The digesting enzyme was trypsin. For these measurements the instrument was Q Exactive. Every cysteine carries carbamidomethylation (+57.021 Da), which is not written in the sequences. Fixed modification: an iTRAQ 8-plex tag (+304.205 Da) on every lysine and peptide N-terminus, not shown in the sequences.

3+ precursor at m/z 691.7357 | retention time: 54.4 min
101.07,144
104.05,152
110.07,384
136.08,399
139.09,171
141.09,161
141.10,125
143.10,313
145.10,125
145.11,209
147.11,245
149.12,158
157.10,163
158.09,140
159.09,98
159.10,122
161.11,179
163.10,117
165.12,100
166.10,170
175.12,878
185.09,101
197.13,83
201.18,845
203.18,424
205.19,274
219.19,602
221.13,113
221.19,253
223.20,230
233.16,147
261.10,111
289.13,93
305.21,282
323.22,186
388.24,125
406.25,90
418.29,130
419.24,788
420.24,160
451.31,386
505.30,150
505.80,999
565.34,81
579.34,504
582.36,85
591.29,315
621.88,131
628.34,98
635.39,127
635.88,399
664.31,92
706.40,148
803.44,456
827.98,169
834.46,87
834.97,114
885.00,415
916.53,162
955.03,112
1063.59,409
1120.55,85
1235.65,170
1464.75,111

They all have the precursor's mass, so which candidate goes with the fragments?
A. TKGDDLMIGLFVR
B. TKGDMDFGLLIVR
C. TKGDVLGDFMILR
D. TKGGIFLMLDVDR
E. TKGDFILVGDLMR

Answer: E (TKGDFILVGDLMR). b and y ions matched in the spectrum: 6 for A, 6 for B, 6 for C, 4 for D and 13 for E.

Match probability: 99%
Peak labels: b(4) 2+ at 505.80, y(1) at 175.12, y(3) at 419.24, b(5) 2+ at 579.34, y(7) at 803.44, y(9) at 1063.59, b(6) 2+ at 635.88, y(5) at 591.29, intact tag at 305.21, y(11) at 1235.65, b(10) 2+ at 827.98, y(8) at 916.53, imm. M at 104.05, y(1)-NH3 at 158.09, y(12) 2+ 13C at 834.97, y(2)-NH3 at 289.13, b(1) at 406.25, y(12) 2+ at 834.46